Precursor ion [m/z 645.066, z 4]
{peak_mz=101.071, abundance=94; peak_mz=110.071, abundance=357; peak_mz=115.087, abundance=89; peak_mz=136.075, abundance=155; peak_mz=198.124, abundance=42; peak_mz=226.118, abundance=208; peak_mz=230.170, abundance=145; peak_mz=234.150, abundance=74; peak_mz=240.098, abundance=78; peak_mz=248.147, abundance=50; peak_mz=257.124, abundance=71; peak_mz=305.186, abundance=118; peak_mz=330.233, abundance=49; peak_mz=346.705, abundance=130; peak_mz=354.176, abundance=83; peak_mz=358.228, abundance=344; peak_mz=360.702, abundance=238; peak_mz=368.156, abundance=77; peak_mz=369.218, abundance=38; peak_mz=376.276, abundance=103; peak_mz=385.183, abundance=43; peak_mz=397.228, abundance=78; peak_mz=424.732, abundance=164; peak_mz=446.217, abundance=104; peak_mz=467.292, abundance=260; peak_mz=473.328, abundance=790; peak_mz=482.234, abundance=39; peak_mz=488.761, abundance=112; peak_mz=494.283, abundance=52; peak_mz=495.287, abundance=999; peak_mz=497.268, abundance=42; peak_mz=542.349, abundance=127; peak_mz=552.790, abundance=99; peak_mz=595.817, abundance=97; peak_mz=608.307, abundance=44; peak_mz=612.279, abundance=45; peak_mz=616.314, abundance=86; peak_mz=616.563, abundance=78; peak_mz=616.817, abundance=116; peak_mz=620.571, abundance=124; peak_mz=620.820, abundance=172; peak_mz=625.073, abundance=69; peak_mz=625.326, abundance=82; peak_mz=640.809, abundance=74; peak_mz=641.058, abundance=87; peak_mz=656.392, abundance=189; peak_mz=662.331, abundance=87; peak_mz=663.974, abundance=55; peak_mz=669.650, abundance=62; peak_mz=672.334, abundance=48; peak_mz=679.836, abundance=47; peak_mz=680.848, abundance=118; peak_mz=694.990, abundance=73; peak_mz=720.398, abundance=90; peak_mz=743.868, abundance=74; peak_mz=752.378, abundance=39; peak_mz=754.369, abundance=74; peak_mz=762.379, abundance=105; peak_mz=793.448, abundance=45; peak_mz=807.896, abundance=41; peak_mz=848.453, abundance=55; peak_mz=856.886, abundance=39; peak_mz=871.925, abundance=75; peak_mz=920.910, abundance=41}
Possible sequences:
1) (+229.16)-QHPQQQQQQYYHNS(+79.97)PK(+229.16) (99%)
PTMs: a TMT 6/10/11-plex tag on the N-terminus, phosphorylation on S14 and a TMT 6/10/11-plex tag on K16
Bond coverage: 13 of 15
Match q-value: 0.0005
Protein: Thyroid hormone receptor-associated protein 3 isoform X1 (thrap3a, A0A8M3AQV5)
Position in protein: 123-138
Protein's organism: Danio rerio
Annotated peaks:
y1 376.276
y2 473.328
y4 754.369
y5 2+ 446.217
y14 3+ 694.990
b1 358.228
b2 495.287
b2 2+ 248.147
b4 720.398
b4 2+ 360.702
b5 848.453
b5 2+ 424.732
b6 2+ 488.761
b7 2+ 552.790
b8 2+ 616.817
b9 2+ 680.848
b10 2+ 762.379
y3-H3PO4 542.349
y4-H3PO4 656.392
y5-H3PO4 793.448
y5-H3PO4 2+ 397.228
y10-H3PO4 2+ 752.378
y11-NH3 2+ 856.886
y12-NH3 2+ 920.910
b8-NH3 2+ 608.307
b9-NH3 2+ 672.334
a1 330.233
a2 467.292
p-H3PO4 4+ 620.571
p-NH3 4+ 640.809
internal PQ-CO 198.124
internal PQ 226.118
internal QQ 257.124
internal PQQ 354.176
internal QQQ 385.183
internal PQQQ 482.234
imm Q 101.071
imm H 110.071
imm Y 136.075
intact tag 230.170
p-H3PO4 4+ M+1 620.820
p-NH3 4+ M+1 641.058

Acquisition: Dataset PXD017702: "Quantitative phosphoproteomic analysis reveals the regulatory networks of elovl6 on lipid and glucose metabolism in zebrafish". The sample comes from Danio rerio. Sample details: material: liver; extract: IMAC phosphopeptide enrichment; tmt mix: wild type and elovl6 knockout livers. Enzyme: trypsin. Data were collected with HCD fragmentation on Q Exactive Plus.